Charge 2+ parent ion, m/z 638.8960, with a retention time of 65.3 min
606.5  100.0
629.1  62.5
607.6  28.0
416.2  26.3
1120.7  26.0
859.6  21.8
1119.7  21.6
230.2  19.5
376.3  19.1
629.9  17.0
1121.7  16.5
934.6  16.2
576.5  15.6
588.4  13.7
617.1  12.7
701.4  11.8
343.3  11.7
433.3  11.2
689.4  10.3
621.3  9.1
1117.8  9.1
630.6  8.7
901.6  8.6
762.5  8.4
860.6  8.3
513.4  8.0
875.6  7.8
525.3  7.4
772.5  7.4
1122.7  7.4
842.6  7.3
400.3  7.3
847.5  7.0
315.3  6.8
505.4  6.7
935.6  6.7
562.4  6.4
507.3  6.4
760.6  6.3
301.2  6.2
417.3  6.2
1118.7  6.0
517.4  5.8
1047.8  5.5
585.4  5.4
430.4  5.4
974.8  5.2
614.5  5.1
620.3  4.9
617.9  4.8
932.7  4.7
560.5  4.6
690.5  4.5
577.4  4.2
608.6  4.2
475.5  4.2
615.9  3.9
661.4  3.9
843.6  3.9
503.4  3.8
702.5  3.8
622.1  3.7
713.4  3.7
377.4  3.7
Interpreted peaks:
376.3  y1
505.4  y2
576.5  y3
689.4  y4
760.6  y5
847.5  y6
934.6  y7
343.3  b1
430.4  b2
517.4  b3
588.4  b4
701.4  b5
772.5  b6
901.6  b7
315.3  a1
377.4  y1 isotope
577.4  y3 isotope
690.5  y4 isotope
702.5  b5 isotope
935.6  y7 isotope
Call: (tmt)-LSSAIAEK(tmt), 99%
Mods: a TMT 6/10/11-plex tag on the N-terminus and a TMT 6/10/11-plex tag on K8
Molecular formula: C51[13C]8H103N11[15N]2O17
Precursor mass error: -2.3 ppm
Share of listed intensity explained: 24%
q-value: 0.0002

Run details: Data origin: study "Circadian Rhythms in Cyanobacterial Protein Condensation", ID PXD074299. The material is from Synechococcus elongatus PCC 7942 = FACHB-805. Conditions of this sample: strain: PCC 7942; time: dusk; extract: insoluble pellet fraction. Protease used: trypsin. Note that the data were acquired on Orbitrap Fusion Lumos with CID fragmentation. Fragments were measured at unit resolution, so match them within 0.5 m/z.